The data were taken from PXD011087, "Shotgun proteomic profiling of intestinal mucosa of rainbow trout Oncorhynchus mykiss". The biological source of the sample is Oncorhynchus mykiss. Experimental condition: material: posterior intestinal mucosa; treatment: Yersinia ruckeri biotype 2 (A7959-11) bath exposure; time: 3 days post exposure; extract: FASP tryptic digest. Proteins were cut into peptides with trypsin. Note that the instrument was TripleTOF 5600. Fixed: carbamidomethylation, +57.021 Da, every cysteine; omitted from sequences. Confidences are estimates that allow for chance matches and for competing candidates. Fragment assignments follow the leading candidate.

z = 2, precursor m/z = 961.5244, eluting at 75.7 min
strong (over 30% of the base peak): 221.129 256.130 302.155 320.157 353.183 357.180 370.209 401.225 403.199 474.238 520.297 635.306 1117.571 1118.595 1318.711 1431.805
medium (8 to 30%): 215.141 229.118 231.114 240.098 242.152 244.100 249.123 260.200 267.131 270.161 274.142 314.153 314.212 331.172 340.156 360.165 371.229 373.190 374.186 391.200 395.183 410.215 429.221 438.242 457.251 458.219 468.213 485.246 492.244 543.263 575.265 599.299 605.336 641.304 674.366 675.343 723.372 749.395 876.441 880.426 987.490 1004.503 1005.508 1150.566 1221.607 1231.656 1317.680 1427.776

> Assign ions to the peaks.
260.200 (y2); 635.306 (y5); 876.441 (y7); 1004.503 (y8); 1117.571 (y9); 274.142 (b3); 492.244 (b5); 605.336 (b6); 371.229 (y3-H2O); 987.490 (y8-NH3); 256.130 (b3-H2O); 403.199 (b4-H2O); 474.238 (b5-H2O); 320.157 (int ATF); 370.209 (int LQQ); 391.200 (int ATFA)

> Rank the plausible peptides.
TATFAISILQQIDMELK (prob. 99%)

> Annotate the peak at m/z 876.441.
m/z 876.441 is assigned as y7, that is, the last 7 residues (QIDMELK), charge 1+.

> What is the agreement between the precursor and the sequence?
Calculated m/z 961.5188 implies an error of +5.8 ppm.

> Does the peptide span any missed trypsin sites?
None.

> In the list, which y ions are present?
y2, y5, y7, y8 and y9.